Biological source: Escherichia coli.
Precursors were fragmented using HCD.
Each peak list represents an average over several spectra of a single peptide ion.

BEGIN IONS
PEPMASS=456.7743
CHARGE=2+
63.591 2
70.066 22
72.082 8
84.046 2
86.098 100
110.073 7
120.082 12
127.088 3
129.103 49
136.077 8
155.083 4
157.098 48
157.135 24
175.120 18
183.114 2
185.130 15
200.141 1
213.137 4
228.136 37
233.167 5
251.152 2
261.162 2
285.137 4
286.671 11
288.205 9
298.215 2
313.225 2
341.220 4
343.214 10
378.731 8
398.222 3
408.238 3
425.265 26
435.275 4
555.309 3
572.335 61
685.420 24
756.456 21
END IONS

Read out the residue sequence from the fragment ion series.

The precursor, m/z 456.7743 with charge state 2+, has neutral mass 911.534 Da.

Take water plus a proton (19.018) as the start and read the y series from the C-terminus:
y1 175.120: +156.102 = R
y2 288.205: +113.085 = L/I
y3 425.265: +137.060 = H
y4 572.335: +147.070 = F
y5 685.420: +113.085 = L/I
y6 756.456: +71.036 = A
What remains between the final y ion and the whole peptide (MH+)? 156.09 = a gap (could be R, or G + V, in either order)

b ions, from the N-terminus, starting at a proton (1.007):
b? 157.098: +156.091 = a gap (could be R, or G + V, in either order)
b? 228.136: +71.038 = A
b? 341.220: +113.084 = L/I

Combined: [gap 156.091]ALFHLR. These steps give only the mass of each gap. L is written for L/I.

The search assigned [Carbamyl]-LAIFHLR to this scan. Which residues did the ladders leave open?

156.091 = [Carbamyl]-L (calculated 156.090)
Whole peptide: calculated 911.534 Da, measured 911.534.

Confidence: confident
Peaks accounted for:
imm L/I	86.098
y4	572.335
a1	129.103
b1	157.098
b2	228.136
y3	425.265
y5	685.420
internal-AI-28	157.135
y6	756.456
y1	175.120
internal-AI	185.130
imm F	120.082
y4^2	286.671
y5^2	343.214
y2	288.205
y6^2	378.731
imm H	110.073
internal-IF-28	233.167
internal-FH	285.137
b3	341.220
internal-IFH	398.222
y4-17	555.309
y3-17	408.238
a3	313.225
internal-IF	261.162
internal-HL	251.152
a2	200.141